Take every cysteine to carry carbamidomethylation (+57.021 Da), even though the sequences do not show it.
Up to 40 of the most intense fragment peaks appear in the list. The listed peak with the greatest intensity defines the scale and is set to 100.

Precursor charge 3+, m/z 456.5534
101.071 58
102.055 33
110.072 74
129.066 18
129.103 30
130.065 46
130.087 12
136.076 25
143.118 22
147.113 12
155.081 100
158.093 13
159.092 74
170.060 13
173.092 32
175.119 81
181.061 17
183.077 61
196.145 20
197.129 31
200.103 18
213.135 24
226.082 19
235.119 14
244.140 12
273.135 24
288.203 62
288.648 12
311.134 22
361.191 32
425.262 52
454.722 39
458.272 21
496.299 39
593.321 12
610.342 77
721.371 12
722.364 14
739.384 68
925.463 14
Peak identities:
immonium Q	101.071
a1	102.055
immonium H	110.072
y1-NH3	158.093
immonium W	159.092
a2	173.092
y1	175.119
b2-H2O	183.077
internal AQ	200.103
y3²⁺	213.135
y2	288.203
b3-H2O	311.134
y6-H2O²⁺	361.191
y3	425.262
y7-NH3²⁺	454.722
y4	496.299
y5-NH3	593.321
y5	610.342
y6-H2O	721.371
y6-NH3	722.364
y6	739.384
y7	925.463
Leading candidate: EAQNWENAHLR, probability 0.99
Molecular formula: C58H86N20O19 | Cleavages seen: 7 of 10 | Residues the ladder does not order: E1-N4

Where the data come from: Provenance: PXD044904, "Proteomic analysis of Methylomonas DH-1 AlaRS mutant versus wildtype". The sample analysed here came from Methylomonas sp. The sample: strain: DH-1; material: cells; medium: nitrate mineral salts medium with 20% methane. enzyme=trypsin. Acquired on Q Exactive Plus with HCD.